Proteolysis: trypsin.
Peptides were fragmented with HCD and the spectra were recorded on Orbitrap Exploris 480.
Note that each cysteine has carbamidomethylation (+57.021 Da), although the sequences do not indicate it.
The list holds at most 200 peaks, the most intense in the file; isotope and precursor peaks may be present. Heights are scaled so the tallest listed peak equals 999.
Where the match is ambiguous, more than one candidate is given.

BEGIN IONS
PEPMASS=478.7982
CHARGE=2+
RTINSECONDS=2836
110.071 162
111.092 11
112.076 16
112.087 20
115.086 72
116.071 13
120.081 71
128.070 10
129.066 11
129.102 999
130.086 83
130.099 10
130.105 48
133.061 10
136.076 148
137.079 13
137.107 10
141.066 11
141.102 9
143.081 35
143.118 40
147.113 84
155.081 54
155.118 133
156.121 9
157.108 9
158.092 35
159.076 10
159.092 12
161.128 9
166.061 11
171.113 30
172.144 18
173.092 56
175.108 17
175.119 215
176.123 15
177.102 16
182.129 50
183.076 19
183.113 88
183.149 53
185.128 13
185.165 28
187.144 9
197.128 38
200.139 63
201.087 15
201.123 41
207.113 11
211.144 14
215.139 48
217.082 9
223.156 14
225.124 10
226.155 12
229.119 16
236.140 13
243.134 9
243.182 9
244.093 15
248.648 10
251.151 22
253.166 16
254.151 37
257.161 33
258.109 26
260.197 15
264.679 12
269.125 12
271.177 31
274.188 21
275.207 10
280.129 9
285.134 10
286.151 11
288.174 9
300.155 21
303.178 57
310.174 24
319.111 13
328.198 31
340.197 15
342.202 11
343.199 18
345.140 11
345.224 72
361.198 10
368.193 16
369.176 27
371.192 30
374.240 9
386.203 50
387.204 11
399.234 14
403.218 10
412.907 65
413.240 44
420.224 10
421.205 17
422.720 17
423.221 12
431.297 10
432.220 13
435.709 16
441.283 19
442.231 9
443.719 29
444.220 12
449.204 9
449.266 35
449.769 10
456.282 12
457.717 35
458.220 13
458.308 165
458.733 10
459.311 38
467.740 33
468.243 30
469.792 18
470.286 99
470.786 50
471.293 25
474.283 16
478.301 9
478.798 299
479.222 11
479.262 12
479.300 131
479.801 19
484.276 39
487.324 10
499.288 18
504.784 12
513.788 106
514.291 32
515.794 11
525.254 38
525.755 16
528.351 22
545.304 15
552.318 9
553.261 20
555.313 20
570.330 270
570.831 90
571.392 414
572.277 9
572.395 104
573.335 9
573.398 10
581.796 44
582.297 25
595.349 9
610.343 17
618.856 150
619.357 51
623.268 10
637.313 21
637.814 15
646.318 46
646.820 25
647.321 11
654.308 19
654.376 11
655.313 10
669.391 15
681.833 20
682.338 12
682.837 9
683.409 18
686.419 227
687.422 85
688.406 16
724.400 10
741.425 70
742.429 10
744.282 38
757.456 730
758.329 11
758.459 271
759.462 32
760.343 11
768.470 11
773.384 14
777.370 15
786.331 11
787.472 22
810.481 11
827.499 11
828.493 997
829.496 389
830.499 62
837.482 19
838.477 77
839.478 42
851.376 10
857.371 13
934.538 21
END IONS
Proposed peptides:
* KAADILAVR, 99%
Calculated monoisotopic mass: 955.5815 Da; Error: +0.4 ppm; Explained intensity: 54%; Backbone bonds with an ion: 8 of 8; Precursor neutral mass: 955.582 Da; Residues whose order the peaks leave open: none
Peaks accounted for:
ion	m/z
y1	175.119
y2	274.188
y3	345.224
y4	458.308
y5	571.392
y6	686.419
y7	757.456
y8	828.493
b2	200.139
b3	271.177
b4	386.203
b5	499.288
b7	683.409
y1-H2O	157.108
y1-NH3	158.092
y2-NH3	257.161
y3-NH3	328.198
y4-NH3	441.283
y6-NH3	669.391
y8-H2O	810.481
b2-H2O	182.129
b2-NH3	183.113
b3-H2O	253.166
b3-NH3	254.151
b4-H2O	368.193
b4-NH3	369.176
b6-NH3	595.349
a2	172.144
a3	243.182
a5	471.293
precursor-H2O++	469.792
precursor-NH3++	470.286
precursor++	478.798
int AA-CO	115.086
int AA	143.081
int AV-CO	143.118
int AV	171.113
int LA	185.128
int DI-CO	201.123
int DI	229.119
int AAD	258.109
int ADI	300.155
int DIL	342.202
int AADI	371.192
int ADIL	413.240
imm(R-NH3)	112.087
y1 isotope	176.123
b4 isotope	387.204
y4 isotope	459.311
precursor-NH3++ isotope	470.786
precursor++ isotope	479.300
precursor++ 2nd isotope	479.801
y5 isotope	572.395
y5 2nd isotope	573.398
y6 isotope	687.422
y7 isotope	758.459
y7 2nd isotope	759.462
y8 isotope	829.496
y8 2nd isotope	830.499